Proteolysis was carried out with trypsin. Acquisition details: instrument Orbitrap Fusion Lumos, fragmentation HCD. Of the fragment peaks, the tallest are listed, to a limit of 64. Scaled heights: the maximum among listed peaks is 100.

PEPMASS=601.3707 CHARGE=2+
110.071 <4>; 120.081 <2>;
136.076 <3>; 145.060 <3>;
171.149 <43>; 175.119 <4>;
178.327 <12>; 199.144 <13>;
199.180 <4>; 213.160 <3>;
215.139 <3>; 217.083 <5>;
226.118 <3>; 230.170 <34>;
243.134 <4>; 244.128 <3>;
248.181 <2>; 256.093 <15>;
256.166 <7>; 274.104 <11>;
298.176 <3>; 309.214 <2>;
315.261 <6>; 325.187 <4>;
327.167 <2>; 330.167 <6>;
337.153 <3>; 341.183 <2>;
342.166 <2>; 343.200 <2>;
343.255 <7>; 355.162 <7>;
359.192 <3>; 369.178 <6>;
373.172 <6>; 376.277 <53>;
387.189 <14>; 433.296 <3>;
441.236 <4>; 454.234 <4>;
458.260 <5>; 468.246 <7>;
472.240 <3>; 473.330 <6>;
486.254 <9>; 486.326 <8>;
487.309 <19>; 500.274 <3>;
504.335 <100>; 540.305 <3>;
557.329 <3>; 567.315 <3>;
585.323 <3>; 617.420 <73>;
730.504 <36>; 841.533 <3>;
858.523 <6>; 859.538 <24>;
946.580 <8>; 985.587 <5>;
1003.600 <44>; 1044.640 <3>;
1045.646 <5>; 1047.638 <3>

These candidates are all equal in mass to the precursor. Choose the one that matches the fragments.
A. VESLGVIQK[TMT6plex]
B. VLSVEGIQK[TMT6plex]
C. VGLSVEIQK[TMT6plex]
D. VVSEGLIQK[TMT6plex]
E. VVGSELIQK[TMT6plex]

Answer: E

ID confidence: 0.99
Fragment annotation: 504.34 = y2; 617.42 = y3; 376.28 = y1; 1003.60 = y7; 171.15 = a2; 730.50 = y4; 230.17 = intact tag; 859.54 = y5; 487.31 = y2-NH3; 256.09 = int GSE-H2O; 387.19 = int GSEL; 199.14 = b2; 274.10 = int GSE; 486.33 = y2-H2O; 946.58 = y6; 256.17 = b3; 373.17 = int VGSE; 330.17 = int SEL; 985.59 = y7-H2O; 217.08 = int SE; 243.13 = int EL; 325.19 = b4-H2O; 454.23 = b5-H2O; 557.33 = a6; 472.24 = b5; 145.06 = int GS; 585.32 = b6; 841.53 = y5-H2O; 226.12 = int VGS-H2O; 244.13 = int VGS; 567.32 = b6-H2O; 215.14 = int EL-CO; 343.20 = b4